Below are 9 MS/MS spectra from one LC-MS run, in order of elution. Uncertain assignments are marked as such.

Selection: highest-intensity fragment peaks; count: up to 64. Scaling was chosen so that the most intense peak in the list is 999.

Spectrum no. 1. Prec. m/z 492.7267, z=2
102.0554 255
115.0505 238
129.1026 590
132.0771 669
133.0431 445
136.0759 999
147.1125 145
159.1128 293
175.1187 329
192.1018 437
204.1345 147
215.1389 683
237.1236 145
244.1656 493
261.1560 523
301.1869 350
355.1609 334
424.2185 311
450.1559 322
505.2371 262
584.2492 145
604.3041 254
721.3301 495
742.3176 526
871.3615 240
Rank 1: IEGTC[+57.0215]YGGK
P(correct): 99%
Lower-ranked matches: none in contention
Interpreted peaks: y1 (147.1125), y2 (204.1345), y3 (261.1560), y4 (424.2185), y5 (584.2492), y7 (742.3176), y8 (871.3615), y1-H2O (129.1026), a2 (215.1389), immonium E (102.0554), immonium C(cam) (133.0431), immonium Y (136.0759)

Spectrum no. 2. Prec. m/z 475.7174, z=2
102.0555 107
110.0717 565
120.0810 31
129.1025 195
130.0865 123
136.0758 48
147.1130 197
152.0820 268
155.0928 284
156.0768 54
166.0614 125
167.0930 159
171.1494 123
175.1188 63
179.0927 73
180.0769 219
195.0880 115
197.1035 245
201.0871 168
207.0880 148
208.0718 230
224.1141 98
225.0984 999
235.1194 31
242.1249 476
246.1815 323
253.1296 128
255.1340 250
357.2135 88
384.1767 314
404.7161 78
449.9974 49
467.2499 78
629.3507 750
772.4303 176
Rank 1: no reliable match

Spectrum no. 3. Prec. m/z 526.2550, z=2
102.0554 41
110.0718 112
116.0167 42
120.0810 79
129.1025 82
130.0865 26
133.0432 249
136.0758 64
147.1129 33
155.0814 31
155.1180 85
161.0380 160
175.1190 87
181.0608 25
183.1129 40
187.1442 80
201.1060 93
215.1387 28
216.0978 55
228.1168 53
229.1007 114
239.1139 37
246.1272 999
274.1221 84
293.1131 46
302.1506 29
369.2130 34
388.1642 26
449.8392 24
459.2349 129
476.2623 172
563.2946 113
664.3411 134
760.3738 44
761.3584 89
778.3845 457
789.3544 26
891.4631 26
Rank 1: C[+57.0215]INTSPGFR
P(correct): 99%
Lower-ranked matches: none in contention
Species: Equus caballus
Interpreted peaks: y1 (175.1190), y4 (476.2623), y5 (563.2946), y6 (664.3411), y7 (778.3845), y8 (891.4631), b2 (274.1221), b3 (388.1642), y4-NH3 (459.2349), y7-H2O (760.3738), y7-NH3 (761.3584), a1 (133.0432), a2 (246.1272), internal PG (155.0814), internal NT (216.0978), internal PGF (302.1506), immonium F (120.0810)

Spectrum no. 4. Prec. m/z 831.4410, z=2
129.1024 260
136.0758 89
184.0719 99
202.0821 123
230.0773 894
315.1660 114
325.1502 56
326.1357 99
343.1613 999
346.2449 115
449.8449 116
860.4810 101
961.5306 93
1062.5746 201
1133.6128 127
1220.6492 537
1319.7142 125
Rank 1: NDLVSATTTQVADAKK
P(correct): 99%
Lower-ranked matches: none in contention
Species: Equus caballus
Interpreted peaks: y3 (346.2449), y8 (860.4810), y9 (961.5306), y10 (1062.5746), y11 (1133.6128), y12 (1220.6492), y13 (1319.7142), b2 (230.0773), b3 (343.1613), y1-H2O (129.1024), b3-H2O (325.1502), b3-NH3 (326.1357), a2 (202.0821), a3 (315.1660)

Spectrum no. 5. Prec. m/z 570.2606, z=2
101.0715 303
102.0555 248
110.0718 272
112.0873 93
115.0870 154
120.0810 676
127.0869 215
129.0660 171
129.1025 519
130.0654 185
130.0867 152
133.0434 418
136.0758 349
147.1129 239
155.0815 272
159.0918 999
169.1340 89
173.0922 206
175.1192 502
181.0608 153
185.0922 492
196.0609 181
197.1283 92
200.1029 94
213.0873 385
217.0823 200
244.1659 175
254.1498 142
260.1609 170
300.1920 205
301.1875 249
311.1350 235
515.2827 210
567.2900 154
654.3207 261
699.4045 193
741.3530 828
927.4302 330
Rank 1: DPWSSYQTR
P(correct): 99%
Lower-ranked matches: none in contention
Species: Equus caballus
Interpreted peaks: y1 (175.1192), y4 (567.2900), y5 (654.3207), y6 (741.3530), y7 (927.4302), b2 (213.0873), a2 (185.0922), immonium Q (101.0715), immonium R-NH3 (112.0873), immonium Y (136.0758), immonium W (159.0918)

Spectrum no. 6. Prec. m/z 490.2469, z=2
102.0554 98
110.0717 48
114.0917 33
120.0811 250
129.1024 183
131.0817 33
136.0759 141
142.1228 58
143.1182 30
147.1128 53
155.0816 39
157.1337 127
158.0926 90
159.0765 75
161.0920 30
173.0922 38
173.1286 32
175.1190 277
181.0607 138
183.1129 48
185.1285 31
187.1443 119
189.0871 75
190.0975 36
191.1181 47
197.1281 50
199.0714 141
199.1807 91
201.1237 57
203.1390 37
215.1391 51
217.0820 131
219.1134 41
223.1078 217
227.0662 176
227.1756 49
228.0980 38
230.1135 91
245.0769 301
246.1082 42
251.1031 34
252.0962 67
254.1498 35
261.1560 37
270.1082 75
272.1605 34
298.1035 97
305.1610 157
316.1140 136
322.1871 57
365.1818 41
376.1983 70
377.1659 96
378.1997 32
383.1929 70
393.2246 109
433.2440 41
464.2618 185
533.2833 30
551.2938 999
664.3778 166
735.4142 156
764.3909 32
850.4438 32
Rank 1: EDAISAAFR
P(correct): 99%
Lower-ranked matches: none in contention
Interpreted peaks: y1 (175.1190), y2 (322.1871), y3 (393.2246), y4 (464.2618), y5 (551.2938), y6 (664.3778), y7 (735.4142), y8 (850.4438), b2 (245.0769), b3 (316.1140), y1-NH3 (158.0926), y2-NH3 (305.1610), y3-NH3 (376.1983), y5-H2O (533.2833), b2-H2O (227.0662), b3-H2O (298.1035), a1 (102.0554), a2 (217.0820), internal SA-CO (131.0817), internal AI-CO (157.1337), internal SA (159.0765), internal IS-CO (173.1286), internal IS-H2O (183.1129), internal AI (185.1285), internal AF-CO (191.1181), internal IS (201.1237), internal AF (219.1134), internal SAA (230.1135), internal AIS-H2O (254.1498), internal AIS (272.1605), immonium F (120.0811)

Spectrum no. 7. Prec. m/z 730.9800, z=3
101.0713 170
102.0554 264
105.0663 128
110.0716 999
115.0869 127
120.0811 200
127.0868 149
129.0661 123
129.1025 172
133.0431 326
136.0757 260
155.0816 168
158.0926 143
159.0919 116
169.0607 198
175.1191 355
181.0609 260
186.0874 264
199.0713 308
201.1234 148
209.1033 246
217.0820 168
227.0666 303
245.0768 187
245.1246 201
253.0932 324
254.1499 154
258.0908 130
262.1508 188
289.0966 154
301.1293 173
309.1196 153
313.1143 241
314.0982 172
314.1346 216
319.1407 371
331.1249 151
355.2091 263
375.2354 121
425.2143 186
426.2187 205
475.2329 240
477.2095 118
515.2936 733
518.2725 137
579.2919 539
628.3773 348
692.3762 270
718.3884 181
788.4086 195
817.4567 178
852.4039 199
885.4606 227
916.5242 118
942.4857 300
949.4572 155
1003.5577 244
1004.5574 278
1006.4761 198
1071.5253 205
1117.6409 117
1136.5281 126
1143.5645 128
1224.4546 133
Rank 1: EDSC[+57.0215]QLDHAEGPC[+57.0215]LGM[+15.9949]ISR
P(correct): 99%
Lower-ranked matches: none in contention
Species: Equus caballus
Interpreted peaks: y1 (175.1191), y2 (262.1508), y3 (375.2354), y5 (579.2919), y6 (692.3762), y7 (852.4039), y8 (949.4572), y8 2+ (475.2329), y9 (1006.4761), b2 (245.0768), y1-NH3 (158.0926), y2-NH3 (245.1246), y5-CH4SO (515.2936), y6-CH4SO (628.3773), y7-CH4SO (788.4086), y8-CH4SO (885.4606), y9-CH4SO (942.4857), y10-CH4SO (1071.5253), b2-H2O (227.0666), b3-H2O (314.0982), b11-H2O (1224.4546), a1 (102.0554), a2 (217.0820), immonium Q (101.0713), immonium H (110.0716), immonium C(cam) (133.0431)
Likely interfering peptide: GQGTLSVVTVYHAK/2 at m/z 730.40, with b2 (186.0874), y3 (355.2091), y4 (518.2725), y6 (718.3884), y7 (817.4567), y8 (916.5242), y9 (1003.5577)

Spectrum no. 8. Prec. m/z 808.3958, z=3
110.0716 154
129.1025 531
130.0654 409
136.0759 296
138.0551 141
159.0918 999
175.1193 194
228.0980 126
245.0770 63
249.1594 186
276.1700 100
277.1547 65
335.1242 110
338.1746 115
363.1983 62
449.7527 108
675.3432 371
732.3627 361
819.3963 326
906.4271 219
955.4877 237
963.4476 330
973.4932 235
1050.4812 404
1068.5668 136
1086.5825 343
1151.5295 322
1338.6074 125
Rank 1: KPGSSGTLSASIWTSGSSGPGSASTR
P(correct): 90%
Lower-ranked matches: none in contention
Interpreted peaks: y1 (175.1193), y2 (276.1700), y3 (363.1983), y7 (675.3432), y7 2+ (338.1746), y8 (732.3627), y9 (819.3963), y10 (906.4271), y11 (963.4476), y12 (1050.4812), y13 (1151.5295), b11 (973.4932), b12 (1086.5825), b11-H2O (955.4877), b12-H2O (1068.5668), immonium W (159.0918)

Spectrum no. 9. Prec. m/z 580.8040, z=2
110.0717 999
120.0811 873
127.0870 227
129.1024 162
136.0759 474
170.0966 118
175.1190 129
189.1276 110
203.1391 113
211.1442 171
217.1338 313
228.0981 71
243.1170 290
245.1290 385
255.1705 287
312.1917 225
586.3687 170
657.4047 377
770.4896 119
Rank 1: not identified

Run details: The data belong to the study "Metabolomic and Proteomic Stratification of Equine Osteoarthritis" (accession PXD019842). Derived from Equus caballus. Sample details: material: synovial fluid; extract: ProteoMiner depleted. Digested with trypsin. The spectra were recorded on Q Exactive.